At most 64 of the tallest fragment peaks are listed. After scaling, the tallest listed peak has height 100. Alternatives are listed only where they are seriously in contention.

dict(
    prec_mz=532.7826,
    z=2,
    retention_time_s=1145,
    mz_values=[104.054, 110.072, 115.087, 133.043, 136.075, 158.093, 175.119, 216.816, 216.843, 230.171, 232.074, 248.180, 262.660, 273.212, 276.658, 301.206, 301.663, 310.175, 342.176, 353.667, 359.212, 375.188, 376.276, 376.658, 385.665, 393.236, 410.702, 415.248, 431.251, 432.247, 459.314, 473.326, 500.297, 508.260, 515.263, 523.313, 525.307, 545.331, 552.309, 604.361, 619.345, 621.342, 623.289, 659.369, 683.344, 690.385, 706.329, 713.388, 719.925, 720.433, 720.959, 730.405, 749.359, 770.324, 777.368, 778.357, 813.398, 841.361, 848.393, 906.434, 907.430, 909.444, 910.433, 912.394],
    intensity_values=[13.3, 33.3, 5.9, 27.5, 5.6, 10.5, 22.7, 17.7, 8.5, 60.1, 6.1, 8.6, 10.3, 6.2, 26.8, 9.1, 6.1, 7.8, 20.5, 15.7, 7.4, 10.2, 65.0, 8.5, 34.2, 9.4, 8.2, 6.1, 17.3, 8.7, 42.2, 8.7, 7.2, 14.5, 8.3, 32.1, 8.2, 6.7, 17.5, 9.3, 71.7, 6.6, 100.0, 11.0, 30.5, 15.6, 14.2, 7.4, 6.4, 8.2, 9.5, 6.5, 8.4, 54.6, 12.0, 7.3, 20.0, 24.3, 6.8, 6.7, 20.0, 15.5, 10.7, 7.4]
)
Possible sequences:
1. [+229.1629]-AMINAC[+57.0215]R | 0.75
Interpreted peaks:
  104.05 immonium M
  133.04 immonium C(cam)
  158.09 y1-NH3
  175.12 y1
  230.17 tag ion
  273.21 a1
  301.21 b1
  432.25 b2
  545.33 b3
  659.37 b4
  713.39 b5-NH3
  730.41 b5

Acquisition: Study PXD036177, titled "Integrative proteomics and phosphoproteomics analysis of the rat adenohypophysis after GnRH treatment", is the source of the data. The sample comes from Rattus norvegicus. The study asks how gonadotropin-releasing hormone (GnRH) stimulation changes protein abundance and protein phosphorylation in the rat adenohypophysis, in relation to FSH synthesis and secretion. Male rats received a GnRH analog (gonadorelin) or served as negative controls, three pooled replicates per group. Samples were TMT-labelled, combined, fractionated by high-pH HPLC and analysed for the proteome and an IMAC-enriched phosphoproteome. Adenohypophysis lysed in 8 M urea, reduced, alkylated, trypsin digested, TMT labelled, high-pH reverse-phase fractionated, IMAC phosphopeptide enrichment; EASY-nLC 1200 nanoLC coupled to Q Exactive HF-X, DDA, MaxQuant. Conditions of this sample: material: adenohypophysis; multiplexed conditions: negative control and GnRH (gonadorelin) treated. Digestion enzyme: trypsin. The data were collected using HCD fragmentation.